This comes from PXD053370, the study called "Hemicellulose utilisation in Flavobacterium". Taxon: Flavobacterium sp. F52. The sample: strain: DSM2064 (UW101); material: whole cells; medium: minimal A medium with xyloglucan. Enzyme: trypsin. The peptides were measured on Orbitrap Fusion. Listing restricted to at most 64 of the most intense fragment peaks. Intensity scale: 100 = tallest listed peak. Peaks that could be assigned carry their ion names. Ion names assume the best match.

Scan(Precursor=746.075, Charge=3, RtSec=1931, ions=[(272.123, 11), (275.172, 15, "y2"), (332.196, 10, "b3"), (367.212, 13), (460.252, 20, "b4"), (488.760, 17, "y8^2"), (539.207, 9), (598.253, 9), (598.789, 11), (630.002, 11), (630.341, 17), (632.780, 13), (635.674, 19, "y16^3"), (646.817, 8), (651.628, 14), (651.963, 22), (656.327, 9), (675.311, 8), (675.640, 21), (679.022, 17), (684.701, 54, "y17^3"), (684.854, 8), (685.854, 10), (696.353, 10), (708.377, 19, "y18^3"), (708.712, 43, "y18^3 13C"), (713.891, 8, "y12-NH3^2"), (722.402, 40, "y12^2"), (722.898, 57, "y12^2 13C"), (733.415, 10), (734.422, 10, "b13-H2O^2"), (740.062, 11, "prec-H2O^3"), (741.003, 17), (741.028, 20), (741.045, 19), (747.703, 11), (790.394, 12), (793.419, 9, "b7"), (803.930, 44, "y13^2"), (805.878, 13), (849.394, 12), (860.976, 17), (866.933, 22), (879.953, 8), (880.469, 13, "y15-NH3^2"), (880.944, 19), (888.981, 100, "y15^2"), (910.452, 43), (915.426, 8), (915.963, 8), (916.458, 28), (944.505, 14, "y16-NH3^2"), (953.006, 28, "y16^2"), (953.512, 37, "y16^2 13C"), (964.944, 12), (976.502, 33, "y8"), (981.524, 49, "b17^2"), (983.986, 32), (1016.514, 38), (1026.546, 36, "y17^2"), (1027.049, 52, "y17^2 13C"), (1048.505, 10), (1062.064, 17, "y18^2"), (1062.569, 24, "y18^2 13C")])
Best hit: IAFQGLYPNKKPQLTFDQK
Estimated probability: 0.90
Modified residues: none
Chemical formula: C105H162N26O28
Theoretical neutral mass: 2235.2052 Da
Bond coverage: 8 of 18
Neutral mass: 2235.203 Da
Order not fixed by the main ion series: G5-L6, P8-K11, P12-D17, Q18-K19